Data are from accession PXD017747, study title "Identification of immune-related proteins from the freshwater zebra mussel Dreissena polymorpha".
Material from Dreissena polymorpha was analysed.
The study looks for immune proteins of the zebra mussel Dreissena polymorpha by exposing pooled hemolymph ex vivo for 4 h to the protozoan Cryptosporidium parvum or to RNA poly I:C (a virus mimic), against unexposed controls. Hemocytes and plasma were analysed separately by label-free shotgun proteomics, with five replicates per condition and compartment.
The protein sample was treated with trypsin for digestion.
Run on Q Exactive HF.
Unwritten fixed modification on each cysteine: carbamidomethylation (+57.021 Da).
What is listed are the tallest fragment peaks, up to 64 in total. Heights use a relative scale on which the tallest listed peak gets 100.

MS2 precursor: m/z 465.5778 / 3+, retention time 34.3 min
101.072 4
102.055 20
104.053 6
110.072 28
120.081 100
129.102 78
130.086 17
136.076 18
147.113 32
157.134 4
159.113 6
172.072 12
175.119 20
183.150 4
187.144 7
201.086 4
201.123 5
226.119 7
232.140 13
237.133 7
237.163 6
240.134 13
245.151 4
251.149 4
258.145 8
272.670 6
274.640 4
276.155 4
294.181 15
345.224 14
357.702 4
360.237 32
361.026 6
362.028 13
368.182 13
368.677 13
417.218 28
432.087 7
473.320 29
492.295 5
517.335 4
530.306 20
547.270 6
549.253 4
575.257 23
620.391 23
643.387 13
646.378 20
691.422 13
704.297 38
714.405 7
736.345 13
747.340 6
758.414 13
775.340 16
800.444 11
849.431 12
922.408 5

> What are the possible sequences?
MRDTAEAFLGRK (confident, 99%)

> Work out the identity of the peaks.
120.081 immonium F
129.102 y1-H2O
704.297 b6
360.237 y3
147.113 y1
473.320 y4
620.391 y5
575.257 b5
102.055 immonium E
130.086 y1-NH3
775.340 b7
691.422 y6
104.053 immonium M
747.340 a7
237.163 y4++
922.408 b8